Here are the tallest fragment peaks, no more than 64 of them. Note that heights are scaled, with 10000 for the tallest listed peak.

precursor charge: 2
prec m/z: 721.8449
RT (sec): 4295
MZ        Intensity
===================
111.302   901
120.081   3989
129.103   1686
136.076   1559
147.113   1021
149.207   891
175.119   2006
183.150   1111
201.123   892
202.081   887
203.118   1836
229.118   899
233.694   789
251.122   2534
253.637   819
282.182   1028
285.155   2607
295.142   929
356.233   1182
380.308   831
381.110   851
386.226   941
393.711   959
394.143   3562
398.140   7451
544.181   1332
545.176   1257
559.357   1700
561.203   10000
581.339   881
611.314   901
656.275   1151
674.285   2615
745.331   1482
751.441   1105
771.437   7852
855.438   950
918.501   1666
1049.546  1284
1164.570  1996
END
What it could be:
1. FMDMFPDASLIR (confidence 99%)
Modifications: none | Monoisotopic mass: 1441.6734 Da | Matched intensity: 35% | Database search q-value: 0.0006 | Protein match: ATP-dependent RNA helicase SUPV3L1, mitochondrial (SUPV3L1, Q8IYB8) | Protein positions: 645-656 | Observed mass: 1441.675 Da
Ions assigned: 771.44 [y7], 120.08 [imm F], 394.14 [b3], 251.12 [a2], 175.12 [y1], 1164.57 [y10], 559.36 [y5], 918.50 [y8], 1049.55 [y9], 386.23 [y7^2+]

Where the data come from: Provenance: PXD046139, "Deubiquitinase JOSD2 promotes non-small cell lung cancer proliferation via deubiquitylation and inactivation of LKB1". The sample is from Homo sapiens. Conditions of this sample: material: cell lysate affinity pull-down. Peptides were generated by digestion with trypsin. Measured on Q Exactive Plus (HCD).